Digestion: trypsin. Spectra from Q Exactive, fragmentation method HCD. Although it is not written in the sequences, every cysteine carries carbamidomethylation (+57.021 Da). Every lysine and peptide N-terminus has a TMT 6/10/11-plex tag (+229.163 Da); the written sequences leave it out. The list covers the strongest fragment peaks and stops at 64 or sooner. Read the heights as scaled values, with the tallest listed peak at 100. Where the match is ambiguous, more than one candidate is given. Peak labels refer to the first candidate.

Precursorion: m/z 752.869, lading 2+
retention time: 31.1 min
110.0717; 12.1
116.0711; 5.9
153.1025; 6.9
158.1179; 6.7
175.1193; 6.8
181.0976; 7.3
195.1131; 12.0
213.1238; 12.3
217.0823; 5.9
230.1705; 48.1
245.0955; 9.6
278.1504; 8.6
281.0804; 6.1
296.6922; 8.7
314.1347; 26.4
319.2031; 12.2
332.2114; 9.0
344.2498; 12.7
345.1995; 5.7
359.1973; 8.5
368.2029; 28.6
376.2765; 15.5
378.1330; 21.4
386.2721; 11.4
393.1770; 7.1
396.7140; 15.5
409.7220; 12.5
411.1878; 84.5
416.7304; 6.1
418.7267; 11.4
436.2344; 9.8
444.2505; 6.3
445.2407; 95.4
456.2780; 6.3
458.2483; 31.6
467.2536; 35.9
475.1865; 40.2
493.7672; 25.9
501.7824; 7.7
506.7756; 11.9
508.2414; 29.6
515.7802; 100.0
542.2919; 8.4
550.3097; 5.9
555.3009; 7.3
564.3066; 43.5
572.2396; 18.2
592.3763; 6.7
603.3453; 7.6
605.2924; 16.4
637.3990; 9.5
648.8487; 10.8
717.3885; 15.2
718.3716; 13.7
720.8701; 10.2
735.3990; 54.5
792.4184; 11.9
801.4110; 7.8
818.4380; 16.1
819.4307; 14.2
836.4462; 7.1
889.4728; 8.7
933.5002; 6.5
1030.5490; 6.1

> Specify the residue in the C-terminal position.
D, that is, aspartate.

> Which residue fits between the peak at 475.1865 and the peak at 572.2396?
The difference is 97.0531, which corresponds to proline (P), residue mass 97.0528.

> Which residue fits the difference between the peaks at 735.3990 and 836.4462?
For a gap of 101.0472, the match is threonine (T), with residue mass 101.0477.

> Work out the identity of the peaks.
281.0804 → y2 +M[Oxidation]D
378.1330 → y3 +P
475.1865 → y4 +P
572.2396 → y5 +P
386.2721 → b1 +R
735.3990 → b4 +SFD
836.4462 → b5 +T
418.7267 → b5^2
933.5002 → b6 +P
467.2536 → b6^2
1030.5490 → b7 +P
515.7802 → b7^2
564.3066 → b8^2 +P
217.0823 → y2-CH4SO
314.1347 → y3-CH4SO
411.1878 → y4-CH4SO
508.2414 → y5-CH4SO
605.2924 → y6-CH4SO
456.2780 → b2-NH3
603.3453 → b3-NH3
717.3885 → b4-H2O
718.3716 → b4-NH3
818.4380 → b5-H2O
409.7220 → b5-H2O^2
458.2483 → b6-H2O^2
506.7756 → b7-H2O^2
555.3009 → b8-H2O^2
592.3763 → a3
720.8701 → precursor-CH4SO^2
195.1131 → internal-PP
245.0955 → internal-PM[Oxidation]
230.1705 → tag ion

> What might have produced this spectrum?
RSFDTPPPPM[Oxidation]D (0.98)

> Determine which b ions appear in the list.
b1, b4, b5, b6, b7 and b8.